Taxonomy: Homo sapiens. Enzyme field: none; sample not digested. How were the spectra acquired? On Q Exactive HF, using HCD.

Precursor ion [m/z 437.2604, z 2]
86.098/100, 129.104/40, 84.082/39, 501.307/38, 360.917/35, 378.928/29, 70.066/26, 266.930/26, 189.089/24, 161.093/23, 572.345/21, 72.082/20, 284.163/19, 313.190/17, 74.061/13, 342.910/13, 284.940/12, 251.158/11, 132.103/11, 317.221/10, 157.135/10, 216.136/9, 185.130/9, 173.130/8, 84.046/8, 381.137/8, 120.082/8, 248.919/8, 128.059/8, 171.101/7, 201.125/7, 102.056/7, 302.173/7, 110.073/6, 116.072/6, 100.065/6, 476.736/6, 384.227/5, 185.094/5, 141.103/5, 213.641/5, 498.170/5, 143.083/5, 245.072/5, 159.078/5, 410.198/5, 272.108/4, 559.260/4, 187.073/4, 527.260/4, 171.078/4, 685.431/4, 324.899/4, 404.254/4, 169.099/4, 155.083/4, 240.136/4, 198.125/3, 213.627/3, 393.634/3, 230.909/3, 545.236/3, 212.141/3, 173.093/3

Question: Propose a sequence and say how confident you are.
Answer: TSIAPSKGL (confidence 0.99)

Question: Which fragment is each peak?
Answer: 70.066: imm P | 74.061: a1 | 84.082: imm K-NH3 | 86.098: imm L/I | 132.103: y1 | 141.103: internal AP-CO | 157.135: internal IA-CO | 161.093: a2 | 169.099: internal AP | 171.078: b2-H2O | 173.130: internal SI-CO | 185.094: internal PS | 185.130: internal IA | 189.089: b2 | 198.125: internal SK-H2O | 201.125: internal SI | 216.136: internal SK | 251.158: y5(2+) | 284.163: b3-H2O | 302.173: b3 | 313.190: internal PSK | 317.221: y3 | 384.227: internal APSK | 404.254: y4 | 501.307: y5 | 572.345: y6 | 685.431: y7

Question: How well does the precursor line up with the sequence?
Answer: Error +10.9 ppm vs. calculated m/z 437.2556.

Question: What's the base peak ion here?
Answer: m/z 86.098 is assigned as imm L/I, that is, the immonium ion of leucine or isoleucine.

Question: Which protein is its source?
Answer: Ubiquitin carboxyl-terminal hydrolase 54 (USP54, Q70EL1), residues 25 to 33.

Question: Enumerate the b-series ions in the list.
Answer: b2 and b3.